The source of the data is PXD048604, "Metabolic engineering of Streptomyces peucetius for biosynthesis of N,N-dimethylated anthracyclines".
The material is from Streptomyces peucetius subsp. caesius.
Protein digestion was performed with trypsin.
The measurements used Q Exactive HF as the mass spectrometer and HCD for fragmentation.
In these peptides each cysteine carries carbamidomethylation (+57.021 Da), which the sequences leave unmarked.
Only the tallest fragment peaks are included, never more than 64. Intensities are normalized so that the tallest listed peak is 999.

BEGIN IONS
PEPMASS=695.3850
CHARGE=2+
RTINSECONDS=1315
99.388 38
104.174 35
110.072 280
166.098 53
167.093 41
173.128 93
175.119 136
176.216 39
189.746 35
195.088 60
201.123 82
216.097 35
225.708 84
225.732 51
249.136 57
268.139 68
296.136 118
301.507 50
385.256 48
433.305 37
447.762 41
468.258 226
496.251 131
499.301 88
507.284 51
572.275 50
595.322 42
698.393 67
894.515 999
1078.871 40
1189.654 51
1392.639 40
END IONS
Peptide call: TVTGHPVAQPQVR
Reliability: 0.90
Mods: none | Calculated mass: 1388.7524 Da | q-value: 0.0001 | Protein: Prephenate dehydratase (pheA, A0ABY6I897)
Peak annotations: {"y8": 894.515, "imm. H": 110.072, "a5": 468.258, "y1": 175.119, "b5": 496.251, "TGH internal": 296.136, "a2": 173.128, "y4": 499.301, "b2": 201.123, "y6": 698.393, "GH internal": 195.088, "y11": 1189.654, "y11^2": 595.322, "GH-CO internal": 167.093, "y8^2": 447.762}